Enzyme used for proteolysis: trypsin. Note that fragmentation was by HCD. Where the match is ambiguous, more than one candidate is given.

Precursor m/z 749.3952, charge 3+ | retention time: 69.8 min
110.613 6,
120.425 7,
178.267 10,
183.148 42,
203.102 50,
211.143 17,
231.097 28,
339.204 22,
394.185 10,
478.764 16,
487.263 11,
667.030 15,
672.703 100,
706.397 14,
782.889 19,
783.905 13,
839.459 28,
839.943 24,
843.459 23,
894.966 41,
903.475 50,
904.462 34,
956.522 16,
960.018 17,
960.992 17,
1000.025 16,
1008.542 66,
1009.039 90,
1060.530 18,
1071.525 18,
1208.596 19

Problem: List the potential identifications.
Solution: TEPIQLNNKHDLHLRPGTY
Probability: 99%

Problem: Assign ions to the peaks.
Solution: 1009.039 [y17^2 iso1], 1008.542 [y17^2], 203.102 [a2], 903.475 [y15^2], 183.148 [PI-CO internal], 894.966 [y15-NH3^2], 839.459 [y14^2], 231.097 [b2], 843.459 [y7], 339.204 [PIQ internal], 782.889 [y13^2], 1208.596 [y10], 960.018 [y16^2], 211.143 [PI internal], 478.764 [y8^2], 956.522 [y8], 1000.025 [y17-NH3^2], 706.397 [y6]

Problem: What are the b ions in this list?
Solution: b2.

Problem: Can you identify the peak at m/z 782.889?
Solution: Assignment for m/z 782.889: y13^2, i.e. the last 13 residues (NNKHDLHLRPGTY), charge 2+.